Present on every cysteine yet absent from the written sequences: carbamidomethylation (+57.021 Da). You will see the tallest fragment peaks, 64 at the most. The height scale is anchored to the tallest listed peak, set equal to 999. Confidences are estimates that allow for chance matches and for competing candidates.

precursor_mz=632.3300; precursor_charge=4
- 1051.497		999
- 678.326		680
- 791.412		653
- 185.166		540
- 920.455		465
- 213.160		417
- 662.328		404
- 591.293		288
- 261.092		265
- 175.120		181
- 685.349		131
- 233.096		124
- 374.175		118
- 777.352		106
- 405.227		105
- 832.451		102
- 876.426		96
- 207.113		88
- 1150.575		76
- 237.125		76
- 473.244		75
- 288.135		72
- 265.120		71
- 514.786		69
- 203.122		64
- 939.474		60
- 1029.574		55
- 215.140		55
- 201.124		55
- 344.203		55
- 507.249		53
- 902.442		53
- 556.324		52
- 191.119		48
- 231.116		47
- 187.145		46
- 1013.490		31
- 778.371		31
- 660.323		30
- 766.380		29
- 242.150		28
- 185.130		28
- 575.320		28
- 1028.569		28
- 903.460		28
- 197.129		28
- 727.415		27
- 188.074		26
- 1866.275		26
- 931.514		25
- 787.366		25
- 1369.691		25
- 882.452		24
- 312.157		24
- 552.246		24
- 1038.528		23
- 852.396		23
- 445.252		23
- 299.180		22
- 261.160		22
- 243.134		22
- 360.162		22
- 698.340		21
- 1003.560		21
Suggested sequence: [Acetyl]-GPQHPAAHGVLRLVMELSGEMVR
Certainty: 90%
Other candidates: n/a
Modifications: acetylation on the N-terminus | Molecular formula: C109H180N34O31S2 | Theoretical neutral mass: 2525.2995 Da | Precursor mass error: -3.4 ppm | Matched intensity: 71% | Protein: NADH dehydrogenase [ubiquinone] iron-sulfur protein 2, mitochondrial (NDUFS2, O75306) | Location: 85-107 | Organism: Homo sapiens | Measured neutral mass: 2525.291 Da
Peak labels: y1 = 175.120, VL-CO internal = 185.166, LS internal = 201.124, VM-CO internal = 203.122, VL internal = 213.160, EL-CO internal = 215.140, VM internal = 231.116, ME-CO internal = 233.096, EL internal = 243.134, ME internal = 261.092, LVM internal = 344.203, VME internal = 360.162, MEL internal = 374.175, y3 = 405.227, LVME internal = 473.244, y5 = 591.293, y6-H2O = 660.323, y6 = 678.326, y7 = 791.412, y8-H2O = 902.442, y8 = 920.455, y9 = 1051.497, y10 = 1150.575

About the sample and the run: Taxon: Homo sapiens. Conditions of this sample: material: colon mucosa biopsy (sigmoid); clinical group: ulcerative colitis (non-inflamed tissue); method: nanoLC C18, Q Exactive Plus, positive DDA, label-free. MS/MS fragmentation: HCD.